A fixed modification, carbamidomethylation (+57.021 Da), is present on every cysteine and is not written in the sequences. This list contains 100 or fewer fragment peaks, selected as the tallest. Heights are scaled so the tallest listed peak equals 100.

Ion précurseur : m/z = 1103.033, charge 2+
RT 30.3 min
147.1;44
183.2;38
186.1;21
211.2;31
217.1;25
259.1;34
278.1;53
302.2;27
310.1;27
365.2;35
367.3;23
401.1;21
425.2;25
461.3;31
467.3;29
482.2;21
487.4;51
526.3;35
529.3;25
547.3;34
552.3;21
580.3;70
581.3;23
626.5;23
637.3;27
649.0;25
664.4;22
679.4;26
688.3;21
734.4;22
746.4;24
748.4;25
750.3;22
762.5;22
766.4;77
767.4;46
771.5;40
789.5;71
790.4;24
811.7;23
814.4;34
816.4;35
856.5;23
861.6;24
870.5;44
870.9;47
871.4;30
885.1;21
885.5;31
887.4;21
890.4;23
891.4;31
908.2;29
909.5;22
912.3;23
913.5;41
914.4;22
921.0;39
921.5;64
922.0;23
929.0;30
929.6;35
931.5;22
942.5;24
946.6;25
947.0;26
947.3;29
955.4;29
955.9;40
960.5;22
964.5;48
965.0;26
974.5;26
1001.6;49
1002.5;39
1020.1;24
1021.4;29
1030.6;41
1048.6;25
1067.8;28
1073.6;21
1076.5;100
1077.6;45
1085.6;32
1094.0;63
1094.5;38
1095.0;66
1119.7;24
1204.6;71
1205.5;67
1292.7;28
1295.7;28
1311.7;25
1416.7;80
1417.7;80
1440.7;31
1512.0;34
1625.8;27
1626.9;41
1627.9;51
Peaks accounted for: 147.1: y1, 278.1: y2, 365.2: y3, 789.5: y7, 1001.6: y9, 1292.7: y11, 1625.8: y14, 946.6: y16(2+), 580.3: b5, 637.3: b6, 766.4: b7, 913.5: b8, 1076.5: b9, 1204.6: b10, 1416.7: b12, 1626.9: b14, 870.5: b15(2+), 921.0: b16(2+), 964.5: b17(2+), 887.4: y8-NH3, 425.2: b4-H2O, 748.4: b7-H2O, 552.3: a5, 885.5: a8, 1094.0: precursor-H2O(2+), 581.3: b5 M+1, 767.4: b7 M+1, 790.4: y7 M+1, 914.4: b8 M+1, 1002.5: y9 M+1, 1077.6: b9 M+1, 1205.5: b10 M+1, 1417.7: b12 M+1, 1627.9: b14 M+1
Proposed sequence: LAEEHGEFYKPDPLLTSMQ, probability 99%
PTMs: none | Elemental formula: C99H149N23O32S | Theoretical neutral mass: 2204.0460 Da | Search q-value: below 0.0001 | Protein's organism: Nitrosopumilus maritimus | Precursor neutral mass: 2204.051 Da

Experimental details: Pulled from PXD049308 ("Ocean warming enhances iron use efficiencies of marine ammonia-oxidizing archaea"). Organism: Nitrosopumilus maritimus SCM1. Sample details: strain: SCM1; material: whole cells; medium: trace metal clean medium with 1 mM ammonia. Proteolysis was carried out with trypsin. Data were collected on Orbitrap Fusion. The fragment scans are low resolution (about ±0.5 m/z).